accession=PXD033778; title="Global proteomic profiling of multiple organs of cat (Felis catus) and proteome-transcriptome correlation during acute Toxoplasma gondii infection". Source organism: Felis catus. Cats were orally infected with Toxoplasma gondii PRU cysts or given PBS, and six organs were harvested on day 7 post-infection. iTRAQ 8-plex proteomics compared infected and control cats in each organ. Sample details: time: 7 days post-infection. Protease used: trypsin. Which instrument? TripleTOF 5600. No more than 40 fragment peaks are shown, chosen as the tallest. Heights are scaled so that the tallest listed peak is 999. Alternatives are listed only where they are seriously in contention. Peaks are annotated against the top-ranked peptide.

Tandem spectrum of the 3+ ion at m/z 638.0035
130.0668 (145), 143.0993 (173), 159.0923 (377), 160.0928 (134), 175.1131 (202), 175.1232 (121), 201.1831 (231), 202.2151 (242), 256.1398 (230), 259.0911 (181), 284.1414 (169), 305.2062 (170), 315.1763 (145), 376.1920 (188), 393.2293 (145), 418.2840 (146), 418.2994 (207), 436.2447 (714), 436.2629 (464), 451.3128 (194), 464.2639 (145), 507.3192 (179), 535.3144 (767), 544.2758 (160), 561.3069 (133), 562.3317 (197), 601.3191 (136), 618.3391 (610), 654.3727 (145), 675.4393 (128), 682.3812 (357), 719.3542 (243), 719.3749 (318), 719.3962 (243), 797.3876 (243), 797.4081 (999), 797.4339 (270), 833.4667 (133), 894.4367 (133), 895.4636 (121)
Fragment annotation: 561.3069 = y5; 719.3749 = y7; 436.2447 = b1; 535.3144 = b2; 682.3812 = b3; 797.4081 = b4; 376.1920 = y3-NH3; 544.2758 = y5-NH3; 507.3192 = a2; 159.0923 = imm W; 305.2062 = intact tag
Candidates, best first:
1) [+304.2054]-MVFDPWLTGPAFAR | 0.99
PTMs: an iTRAQ 8-plex tag on the N-terminus
Chemical formula: C84[13C]7H134N21[15N]O21S
Explained intensity: 43%
Bond coverage: 6 of 13
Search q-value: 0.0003
Precursor neutral mass: 1910.989 Da